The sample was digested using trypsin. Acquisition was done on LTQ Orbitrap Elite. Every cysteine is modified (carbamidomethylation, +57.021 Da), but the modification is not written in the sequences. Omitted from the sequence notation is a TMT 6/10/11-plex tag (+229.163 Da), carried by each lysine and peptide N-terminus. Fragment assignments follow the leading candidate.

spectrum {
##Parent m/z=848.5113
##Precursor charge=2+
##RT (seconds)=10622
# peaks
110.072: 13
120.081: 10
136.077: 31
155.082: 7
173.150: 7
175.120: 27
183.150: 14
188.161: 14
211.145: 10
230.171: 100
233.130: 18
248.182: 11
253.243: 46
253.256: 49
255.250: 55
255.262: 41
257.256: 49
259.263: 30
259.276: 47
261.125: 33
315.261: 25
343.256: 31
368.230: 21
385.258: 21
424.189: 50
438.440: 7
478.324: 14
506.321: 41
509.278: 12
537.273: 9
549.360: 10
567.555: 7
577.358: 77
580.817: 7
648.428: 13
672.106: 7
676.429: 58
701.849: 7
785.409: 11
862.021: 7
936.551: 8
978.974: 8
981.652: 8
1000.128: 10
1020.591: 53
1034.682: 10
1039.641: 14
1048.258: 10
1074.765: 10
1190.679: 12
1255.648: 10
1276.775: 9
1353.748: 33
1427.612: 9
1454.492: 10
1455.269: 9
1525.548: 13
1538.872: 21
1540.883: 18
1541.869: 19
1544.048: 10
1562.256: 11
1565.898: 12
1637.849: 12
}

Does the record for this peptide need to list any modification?
Negative.

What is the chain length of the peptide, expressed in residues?
12 amino acid residues.

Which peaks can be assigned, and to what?
mz,ion
175.120,y1 +R
385.258,y3 +PL
1020.591,y8
343.256,b1 +L
506.321,b2 +Y
577.358,b3 +A
676.429,b4 +V
936.551,b6 +PY
368.230,y3-NH3
315.261,a1
478.324,a2
549.360,a3
648.428,a4
424.189,int. PYY
537.273,int. PYYL
136.077,Y immonium
230.171,intact tag

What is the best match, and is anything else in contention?
LYAVPYYLVPLR (99%)

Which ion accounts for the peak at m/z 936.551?
m/z 936.551 = b6; the first 6 residues (LYAVPY), charge 1+.

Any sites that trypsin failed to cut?
No missed cleavages.

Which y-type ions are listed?
y1, y3 and y8.

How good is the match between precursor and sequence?
m/z (calc) = 848.5054; error = +6.9 ppm.